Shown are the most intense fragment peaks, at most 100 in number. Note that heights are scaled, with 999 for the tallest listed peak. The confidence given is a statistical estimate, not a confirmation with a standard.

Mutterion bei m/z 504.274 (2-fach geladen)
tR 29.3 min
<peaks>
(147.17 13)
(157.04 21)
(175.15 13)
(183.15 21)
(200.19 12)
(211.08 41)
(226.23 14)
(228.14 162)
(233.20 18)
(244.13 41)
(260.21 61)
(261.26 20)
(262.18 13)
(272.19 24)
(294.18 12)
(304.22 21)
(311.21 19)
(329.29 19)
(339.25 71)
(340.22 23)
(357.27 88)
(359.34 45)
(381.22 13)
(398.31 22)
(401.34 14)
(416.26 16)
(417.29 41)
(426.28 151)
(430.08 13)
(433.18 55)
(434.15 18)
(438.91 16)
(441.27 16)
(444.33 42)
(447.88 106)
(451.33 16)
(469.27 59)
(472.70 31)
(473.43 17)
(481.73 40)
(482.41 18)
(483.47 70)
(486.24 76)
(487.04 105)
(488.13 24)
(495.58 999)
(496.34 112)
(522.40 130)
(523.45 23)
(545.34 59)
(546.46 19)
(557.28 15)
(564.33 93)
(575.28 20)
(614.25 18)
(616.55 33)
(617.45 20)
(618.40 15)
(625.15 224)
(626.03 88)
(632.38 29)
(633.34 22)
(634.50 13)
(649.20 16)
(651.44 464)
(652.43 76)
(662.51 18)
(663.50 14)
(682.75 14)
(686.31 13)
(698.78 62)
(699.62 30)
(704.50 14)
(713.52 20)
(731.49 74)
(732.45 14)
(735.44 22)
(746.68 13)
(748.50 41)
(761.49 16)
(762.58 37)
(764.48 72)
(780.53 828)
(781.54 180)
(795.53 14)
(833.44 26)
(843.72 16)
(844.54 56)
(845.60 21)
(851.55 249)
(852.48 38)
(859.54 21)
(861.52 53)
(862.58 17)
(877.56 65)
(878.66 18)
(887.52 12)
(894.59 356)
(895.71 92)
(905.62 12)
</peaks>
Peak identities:
- y2 +IK, 260.21
- y3 +V, 359.34
- y4 +Y, 522.40
- y5 +E, 651.44
- y6 +E, 780.53
- y7 +N, 894.59
- y7^2, 447.88
- b2 +IN, 228.14
- b3 +E, 357.27
- b4 +E, 486.24
- b6 +YV, 748.50
- b7 +I, 861.52
- y7-NH3, 877.56
- b2-NH3, 211.08
- b3-H2O, 339.25
- b4-NH3, 469.27
- b5-NH3, 632.38
- b6-NH3, 731.49
- b7-NH3, 844.54
- p-H2O^2, 495.58
- y4 M+1, 523.45
- y5 M+1, 652.43
- b6-NH3 M+1, 732.45
- y6 M+1, 781.54
- b7-NH3 M+1, 845.60
- b7 M+1, 862.58
- y7-NH3 M+1, 878.66
- y7 M+1, 895.71
Assignment: INEEYVIK (prob. 0.99)
Calculated monoisotopic mass: 1006.5335 Da | Matched intensity: 63% | Cleavages seen: 7 of 7 | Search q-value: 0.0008 | Neutral mass: 1006.533 Da | Stretches of unproven order: none

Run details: Experimental condition: run type: fraction series; organism: Methanosaeta and Candidatus Velamenicoccus archaeovorus (enrichment culture); material: cells; medium: methanogenic medium with limonene as carbon source; fraction: gel slice 10. The protease used was trypsin. Spectra were recorded on LTQ Orbitrap Velos using CID fragmentation. Low-resolution MS/MS; allow 0.5 m/z on fragment masses.